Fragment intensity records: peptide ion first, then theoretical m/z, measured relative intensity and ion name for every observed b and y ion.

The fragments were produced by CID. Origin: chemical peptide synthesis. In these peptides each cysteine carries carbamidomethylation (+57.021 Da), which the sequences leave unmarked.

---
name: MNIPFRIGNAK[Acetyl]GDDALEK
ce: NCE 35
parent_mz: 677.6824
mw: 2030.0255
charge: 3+
mz_array: [246.091,359.175,459.232,642.848,747.352,788.410,836.936,893.478,917.457,950.500]
intensity_array: [8.0,7.0,1.0,2.0,5.0,2.0,100.0,10.0,2.0,4.0]
ion: ["b2","b3","y8^2+","b11^2+","y7","y14^2+","y15^2+","y16^2+","y8","y17^2+"]

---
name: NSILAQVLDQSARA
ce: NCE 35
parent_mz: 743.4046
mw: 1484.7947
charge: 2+
mz_array: [246.156,315.166,317.193,404.225,428.250,499.287,529.783,532.284,586.325,627.346,642.867,647.311,686.383,698.881,726.414,760.395,839.499,859.463,954.525,987.522,1058.559,1082.584,1169.616,1171.643,1240.653,1284.727]
intensity_array: [3.0,3.0,3.0,5.0,2.0,4.0,4.0,6.0,2.0,7.0,13.0,57.0,21.0,100.0,21.0,9.0,51.0,5.0,5.0,6.0,4.0,5.0,5.0,5.0,6.0,4.0]
ion: ["y2","b3","y3","y4","b4","b5","y10^2+","y5","y11^2+","b6","y12^2+","y6","y13^2+","b13^2+","b7","y7","b8","y8","b9","y9","y10","b10","b11","y11","b12","y12"]

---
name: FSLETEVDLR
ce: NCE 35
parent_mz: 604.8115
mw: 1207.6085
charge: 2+
mz_array: [175.119,235.108,288.203,348.192,403.230,431.219,477.234,487.761,502.298,531.277,578.282,631.341,707.325,732.389,806.393,861.431,921.420,974.515,1034.504,1061.547]
intensity_array: [2.1,10.8,49.5,3.2,23.7,4.3,30.1,22.6,29.0,4.3,12.9,35.5,12.9,100.0,11.8,59.1,33.3,40.9,5.4,10.8]
ion: ["y1","b2","y2","b3","y3","y7^2+","b4","y8^2+","y4","y9^2+","b5","y5","b6","y6","b7","y7","b8","y8","b9","y9"]

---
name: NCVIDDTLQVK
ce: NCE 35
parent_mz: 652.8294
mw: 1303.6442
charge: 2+
mz_array: [246.181,275.081,374.149,487.233,588.372,595.808,602.260,703.398,717.287,818.425,931.509,1030.578,1059.478,1158.546]
intensity_array: [6.0,36.0,62.0,27.0,7.0,8.0,8.0,13.0,4.0,61.0,100.0,59.0,9.0,9.0]
ion: ["y2","b2","b3","b4","y5","y10^2+","b5","y6","b6","y7","y8","y9","b9","b10"]

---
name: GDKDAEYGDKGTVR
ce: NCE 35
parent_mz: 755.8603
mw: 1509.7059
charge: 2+
mz_array: [301.151,416.178,432.257,448.235,487.215,548.275,560.352,605.789,616.257,669.836,675.378,727.350,732.400,779.321,836.342,895.463,951.369,1024.506,1079.464,1095.543,1210.570,1336.602]
intensity_array: [2.0,11.0,10.0,1.0,5.0,5.0,56.0,17.0,13.0,100.0,5.0,3.0,29.0,13.0,2.0,47.0,33.0,21.0,6.0,33.0,16.0,6.0]
ion: ["b3","b4","y4","y8^2+","b5","y10^2+","y5","y11^2+","b6","y12^2+","y6","y13^2+","y7","b7","b8","y8","b9","y9","b10","y10","y11","b13"]

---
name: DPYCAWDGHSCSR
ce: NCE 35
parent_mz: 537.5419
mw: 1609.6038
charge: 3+
mz_array: [175.119,213.087,262.151,323.640,352.151,376.150,409.664,422.182,502.704,509.214,551.706,595.222,607.218,618.238,646.273,675.237,699.769,703.294,718.753,748.296,793.297,818.321,908.324,1004.400]
intensity_array: [2.0,9.0,1.0,8.0,32.0,16.0,20.0,6.0,29.0,28.0,2.0,1.0,8.0,100.0,5.0,2.0,86.0,9.0,2.0,3.0,4.0,9.0,11.0,2.0]
ion: ["y1","b2","y2","y5^2+","y6^2+","b3","y7^2+","y3","y8^2+","y4","b9^2+","b10^2+","b5","y10^2+","y5","b11^2+","y11^2+","y6","b12^2+","y12^2+","b6","y7","b7","y8"]

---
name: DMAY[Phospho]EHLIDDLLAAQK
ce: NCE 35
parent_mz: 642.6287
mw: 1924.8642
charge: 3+
mz_array: [247.075,318.112,346.208,417.246,470.667,527.209,530.330,550.322,561.141,584.723,618.851,683.372,690.184,698.778,755.320,758.441,790.839,804.887,840.406,873.468,986.552]
intensity_array: [5.0,1.0,1.0,4.0,1.0,4.0,5.0,1.0,4.0,2.0,2.0,4.0,2.0,2.0,2.0,2.0,2.0,23.0,100.0,5.0,1.0]
ion: ["b2","b3","y3","y4","b7^2+","b8^2+","y5","y10^2+","b4","b9^2+","y11^2+","y12^2+","b5","b11^2+","b12^2+","y7","b13^2+","y13^2+","y14^2+","y8","y9"]

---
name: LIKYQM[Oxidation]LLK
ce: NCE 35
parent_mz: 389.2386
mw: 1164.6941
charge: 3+
mz_array: [147.113,227.175,373.281,470.270,520.316,526.812,811.438]
intensity_array: [1.0,9.0,1.0,100.0,1.0,34.0,2.0]
ion: ["y1","b2","y3","y7^2+","y4","y8^2+","y6"]

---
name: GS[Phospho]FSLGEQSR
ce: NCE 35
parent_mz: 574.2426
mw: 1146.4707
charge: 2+
mz_array: [175.119,225.027,262.151,288.640,372.096,388.698,390.210,459.128,462.233,519.252,545.732,689.358,758.276,776.390,886.334,923.458,973.366]
intensity_array: [17.0,4.0,39.0,2.0,13.0,2.0,100.0,16.0,35.0,43.0,15.0,66.0,13.0,55.0,10.0,10.0,5.0]
ion: ["y1","b2","y2","y5^2+","b3","y7^2+","y3","b4","y8^2+","y4","y9^2+","y6","b7","y7","b8","y8","b9"]

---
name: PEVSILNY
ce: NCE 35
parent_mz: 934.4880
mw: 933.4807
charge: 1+
mz_array: [296.124,326.171,409.208,413.203,522.292,526.287,609.324,639.371,708.393,753.414]
intensity_array: [7.0,44.0,32.0,16.0,15.0,34.0,10.0,69.0,28.0,100.0]
ion: ["y2","b3","y3","b4","y4","b5","y5","b6","y6","b7"]

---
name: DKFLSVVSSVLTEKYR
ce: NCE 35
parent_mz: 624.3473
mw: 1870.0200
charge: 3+
mz_array: [244.129,338.182,348.687,391.198,395.229,405.229,454.764,466.277,498.280,504.282,531.795,541.796,588.337,591.314,595.320,640.864,684.380,690.382,696.367,703.382,740.922,789.451,809.452,814.456,848.961,908.520,963.515,995.552,1062.583,1082.584,1181.652]
intensity_array: [5.7,4.6,2.3,9.2,1.1,3.4,1.1,5.7,2.3,8.0,1.1,5.7,2.3,18.4,8.0,8.0,35.6,4.6,17.2,1.1,55.2,3.4,17.2,100.0,1.1,4.6,1.1,3.4,2.3,8.0,2.3]
ion: ["b2","y2","y5^2+","b3","b7^2+","y6^2+","y7^2+","y3","y8^2+","b4","b10^2+","y9^2+","b11^2+","b5","y4","y11^2+","y12^2+","b6","y5","b13^2+","y13^2+","b7","y6","y14^2+","b15^2+","y7","b9","y8","b10","y9","y10"]

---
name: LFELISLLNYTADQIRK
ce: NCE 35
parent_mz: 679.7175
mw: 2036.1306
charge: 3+
mz_array: [261.160,390.202,503.286,544.357,554.791,611.333,616.370,659.383,667.875,703.403,711.391,767.933,816.487,824.475,888.996,929.571,962.531]
intensity_array: [7.0,7.0,8.0,5.0,6.0,9.0,8.0,2.0,9.0,2.0,44.0,42.0,2.0,26.0,100.0,2.0,9.0]
ion: ["b2","b3","b4","y4","y9^2+","y10^2+","b5","y5","y11^2+","b6","y12^2+","y13^2+","b7","y14^2+","y15^2+","b8","y16^2+"]